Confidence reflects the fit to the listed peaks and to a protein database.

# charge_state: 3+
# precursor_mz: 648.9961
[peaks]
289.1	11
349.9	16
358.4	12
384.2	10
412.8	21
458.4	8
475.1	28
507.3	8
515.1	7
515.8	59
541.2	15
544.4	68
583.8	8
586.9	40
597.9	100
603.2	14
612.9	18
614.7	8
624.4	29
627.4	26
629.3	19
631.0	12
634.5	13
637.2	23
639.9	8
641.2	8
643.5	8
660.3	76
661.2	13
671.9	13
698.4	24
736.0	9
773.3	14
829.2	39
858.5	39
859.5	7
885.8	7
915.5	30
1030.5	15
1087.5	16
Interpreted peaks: 289.1 y2 +NR | 475.1 y3 +W | 603.2 y4 +Q | 660.3 y5 +G | 773.3 y6 +I | 1030.5 y8 +PC(cam) | 515.8 y8^2+ | 1087.5 y9 +G | 544.4 y9^2+ | 624.4 y10^2+ +C(cam) | 627.4 b4 | 698.4 b5 +A | 349.9 b5^2+ | 858.5 b6 +C(cam) | 915.5 b7 +G | 458.4 b7^2+ | 586.9 b9^2+ +PC(cam) | 643.5 b10^2+ +I | 671.9 b11^2+ +G | 736.0 b12^2+ +Q | 829.2 b13^2+ +W | 885.8 b14^2+ +N | 634.5 b10-18^2+ | 661.2 y5 isotope | 859.5 b6 isotope
Rank 1: (tmt)-VLANAC(cam)GPC(cam)IGQWNR (prob. 99%)
PTMs: a TMT 6/10/11-plex tag on the N-terminus, carbamidomethylation on C6 and carbamidomethylation on C9 | Calculated mass: 1943.9661 Da | Mass error: +0.2 ppm | Explained intensity: 69% | From protein: Homocitrate dehydratase, mitochondrial (ACO2, P39533) | Measured neutral mass: 1943.966 Da | Order taken from the database: V1-N4, P8-C9

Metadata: Material from Saccharomyces cerevisiae was analysed. The sample: run type: fraction series; method: TMT 2-plex, multinotch SPS-MS3, Orbitrap Fusion; fraction: super-fraction 10. Fragment tolerance: 0.5 m/z.